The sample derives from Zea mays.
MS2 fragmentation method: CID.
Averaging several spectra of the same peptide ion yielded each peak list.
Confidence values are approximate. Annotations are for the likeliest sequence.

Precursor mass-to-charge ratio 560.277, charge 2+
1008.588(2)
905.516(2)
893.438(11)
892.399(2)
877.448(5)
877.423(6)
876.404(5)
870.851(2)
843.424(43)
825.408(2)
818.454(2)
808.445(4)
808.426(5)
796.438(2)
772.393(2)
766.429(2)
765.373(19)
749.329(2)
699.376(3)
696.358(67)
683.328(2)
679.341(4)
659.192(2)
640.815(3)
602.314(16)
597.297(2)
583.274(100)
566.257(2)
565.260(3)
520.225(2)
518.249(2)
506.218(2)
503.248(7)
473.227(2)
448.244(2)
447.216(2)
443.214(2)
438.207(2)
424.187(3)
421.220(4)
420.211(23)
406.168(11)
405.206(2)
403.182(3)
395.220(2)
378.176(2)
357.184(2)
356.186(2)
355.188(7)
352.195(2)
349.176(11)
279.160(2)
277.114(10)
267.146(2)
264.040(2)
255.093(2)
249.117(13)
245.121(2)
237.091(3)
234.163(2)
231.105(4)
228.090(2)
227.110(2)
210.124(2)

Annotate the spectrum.
245.121: y2-NH3, 249.117: a2, 277.114: b2, 349.176: y3, 403.182: y4-NH3, 406.168: b3-H2O, 420.211: y4, 421.220: y4 iso1, 565.260: y5-H2O, 566.257: y5-H2O iso1, 583.274: y5, 696.358: y6, 825.408: y7-H2O, 843.424: y7

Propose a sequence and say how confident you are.
* EFFLYASSR [very high]

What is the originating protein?
Polyamine oxidase 1 (MPAO1, O64411), residues 345 to 353.